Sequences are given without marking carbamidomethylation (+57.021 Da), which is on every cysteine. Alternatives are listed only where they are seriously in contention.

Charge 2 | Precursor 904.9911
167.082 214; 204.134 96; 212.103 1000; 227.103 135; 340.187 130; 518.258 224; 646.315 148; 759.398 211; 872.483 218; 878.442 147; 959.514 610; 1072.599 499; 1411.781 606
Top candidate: VSPNPELLSLLQNAEGK - 99%
Modifications: none | Error: -0.2 ppm | Explained intensity: 91% | Bond coverage: 8 of 16 | Neutral mass: 1807.968 Da | Stretches of unproven order: V1-N4, P5-L7, N13-E15, G16-K17
Annotated peaks:
| m/z | ion |
|---|---|
| 204.13 | y2 |
| 518.26 | y5 |
| 646.32 | y6 |
| 759.40 | y7 |
| 872.48 | y8 |
| 959.51 | y9 |
| 1072.60 | y10 |
| 1411.78 | y13 |
| 212.10 | int(PN) |
| 227.10 | int(PE) |
| 340.19 | int(PEL) |

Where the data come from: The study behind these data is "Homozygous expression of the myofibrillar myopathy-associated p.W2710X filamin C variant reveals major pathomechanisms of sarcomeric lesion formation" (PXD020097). The material is from Mus musculus. Conditions of this sample: material: soleus muscle fiber sarcoplasm, laser-microdissected; extract: tryptic digest. Protease for the digest: trypsin. The mass spectrometer was Q Exactive.